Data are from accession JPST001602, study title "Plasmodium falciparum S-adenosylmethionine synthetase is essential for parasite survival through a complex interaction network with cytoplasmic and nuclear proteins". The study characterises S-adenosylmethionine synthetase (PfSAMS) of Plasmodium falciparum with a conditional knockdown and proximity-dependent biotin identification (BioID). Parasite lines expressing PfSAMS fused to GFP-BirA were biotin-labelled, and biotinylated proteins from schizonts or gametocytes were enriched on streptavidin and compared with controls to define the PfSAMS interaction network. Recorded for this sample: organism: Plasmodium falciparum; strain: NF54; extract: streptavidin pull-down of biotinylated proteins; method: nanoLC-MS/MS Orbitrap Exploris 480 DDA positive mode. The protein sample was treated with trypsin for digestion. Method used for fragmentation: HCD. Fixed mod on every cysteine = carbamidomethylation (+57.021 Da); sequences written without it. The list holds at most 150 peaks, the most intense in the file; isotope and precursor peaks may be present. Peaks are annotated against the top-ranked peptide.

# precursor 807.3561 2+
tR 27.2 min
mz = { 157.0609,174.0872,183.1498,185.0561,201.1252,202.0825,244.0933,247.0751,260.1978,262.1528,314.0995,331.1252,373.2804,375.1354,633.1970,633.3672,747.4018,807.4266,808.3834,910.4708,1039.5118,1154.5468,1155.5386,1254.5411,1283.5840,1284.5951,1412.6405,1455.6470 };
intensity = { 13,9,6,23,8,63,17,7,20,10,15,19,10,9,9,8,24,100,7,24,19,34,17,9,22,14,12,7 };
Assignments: a(2) at 174.0872 | b(2)-NH3 at 185.0561 | b(2) at 202.0825 | int NE at 244.0933 | y(2) at 260.1978 | b(3)-NH3 at 314.0995 | b(3) at 331.1252 | y(3) at 373.2804 | int NEM at 375.1354 | y(5) at 633.3672 | y(6) at 747.4018 | y(7) at 910.4708 | y(8) at 1039.5118 | y(9) at 1154.5468 | y(10) at 1283.5840 | y(10) isotope at 1284.5951 | y(11) at 1412.6405
Assignment: SNEEDEYNEMILK
Chance of being right: 99%
Alternatives: none found
Modified residues: none; Formula: C67H104N16O28S; Theoretical neutral mass: 1612.6927 Da; Precursor error: +3.1 ppm; Share of listed intensity explained: 64%